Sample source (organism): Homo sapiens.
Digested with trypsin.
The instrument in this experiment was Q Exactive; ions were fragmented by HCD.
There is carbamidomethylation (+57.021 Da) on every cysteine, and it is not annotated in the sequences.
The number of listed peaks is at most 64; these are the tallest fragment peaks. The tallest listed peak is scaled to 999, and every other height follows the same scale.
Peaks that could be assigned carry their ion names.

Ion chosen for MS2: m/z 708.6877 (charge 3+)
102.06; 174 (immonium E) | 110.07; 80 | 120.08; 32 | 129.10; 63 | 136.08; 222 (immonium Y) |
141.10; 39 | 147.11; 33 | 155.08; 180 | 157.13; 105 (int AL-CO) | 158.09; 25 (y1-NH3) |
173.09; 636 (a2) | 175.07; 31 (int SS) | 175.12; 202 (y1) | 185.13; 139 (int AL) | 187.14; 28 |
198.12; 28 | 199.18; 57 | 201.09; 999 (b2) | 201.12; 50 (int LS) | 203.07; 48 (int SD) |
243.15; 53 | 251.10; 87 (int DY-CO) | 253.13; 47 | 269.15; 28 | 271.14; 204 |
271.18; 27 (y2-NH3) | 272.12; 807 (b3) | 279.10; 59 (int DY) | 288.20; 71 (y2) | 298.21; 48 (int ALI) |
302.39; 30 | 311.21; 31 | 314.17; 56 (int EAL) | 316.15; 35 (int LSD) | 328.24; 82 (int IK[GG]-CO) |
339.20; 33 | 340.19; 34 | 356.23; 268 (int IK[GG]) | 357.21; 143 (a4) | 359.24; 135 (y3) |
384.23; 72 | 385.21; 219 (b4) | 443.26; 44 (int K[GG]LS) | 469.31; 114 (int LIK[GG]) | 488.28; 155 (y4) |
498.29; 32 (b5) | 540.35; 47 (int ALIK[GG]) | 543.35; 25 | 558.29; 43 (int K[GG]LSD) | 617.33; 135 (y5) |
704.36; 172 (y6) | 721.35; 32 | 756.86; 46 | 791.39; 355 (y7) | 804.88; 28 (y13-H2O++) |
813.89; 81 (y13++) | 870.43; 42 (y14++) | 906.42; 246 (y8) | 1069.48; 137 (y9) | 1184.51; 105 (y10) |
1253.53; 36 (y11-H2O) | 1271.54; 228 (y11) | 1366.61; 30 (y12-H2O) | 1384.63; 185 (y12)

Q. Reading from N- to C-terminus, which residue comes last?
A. Residue: arginine (R).

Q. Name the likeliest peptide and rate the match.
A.
* AEALIK[GG]LSDYDSSEEAIR, probability 99%

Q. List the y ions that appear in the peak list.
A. y1, y2, y3, y4, y5, y6, y7, y8, y9, y10, y11, y12, y13 and y14.

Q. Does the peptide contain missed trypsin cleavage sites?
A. No, none.